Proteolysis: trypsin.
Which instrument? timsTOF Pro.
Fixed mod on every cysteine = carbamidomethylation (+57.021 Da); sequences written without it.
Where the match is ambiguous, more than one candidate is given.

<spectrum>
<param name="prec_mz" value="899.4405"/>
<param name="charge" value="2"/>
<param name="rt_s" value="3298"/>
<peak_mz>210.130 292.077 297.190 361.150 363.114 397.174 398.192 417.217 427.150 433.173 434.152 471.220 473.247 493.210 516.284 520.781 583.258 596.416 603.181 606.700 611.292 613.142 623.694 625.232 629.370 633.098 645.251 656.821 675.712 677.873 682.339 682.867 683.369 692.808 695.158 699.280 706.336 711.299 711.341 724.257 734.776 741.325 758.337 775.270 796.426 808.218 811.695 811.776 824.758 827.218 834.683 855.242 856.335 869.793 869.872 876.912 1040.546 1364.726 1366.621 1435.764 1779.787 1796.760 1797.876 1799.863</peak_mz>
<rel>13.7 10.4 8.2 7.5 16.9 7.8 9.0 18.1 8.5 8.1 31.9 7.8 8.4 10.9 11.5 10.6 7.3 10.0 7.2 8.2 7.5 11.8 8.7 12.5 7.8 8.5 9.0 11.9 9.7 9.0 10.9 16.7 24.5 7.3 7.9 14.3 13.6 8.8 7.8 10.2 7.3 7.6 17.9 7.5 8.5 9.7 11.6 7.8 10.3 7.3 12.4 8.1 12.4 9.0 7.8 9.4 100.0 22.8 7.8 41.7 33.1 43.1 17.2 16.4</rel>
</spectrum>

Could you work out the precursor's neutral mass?
1796.866 Da, from (m/z − 1.00728) × 2.

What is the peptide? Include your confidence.
MCAAPNIPNAEIVGGQR
Certainty: high, 99%

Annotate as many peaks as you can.
y4 at 417.22, y5 at 516.28, y6 at 629.37, y10 at 1040.55, y10^2 at 520.78, y13 at 1364.73, y13^2 at 682.87, y14 at 1435.76, b2 at 292.08, b3 at 363.11, b4 at 434.15, b6 at 645.25, b7 at 758.34, p at 1797.88, y13^2+i at 683.37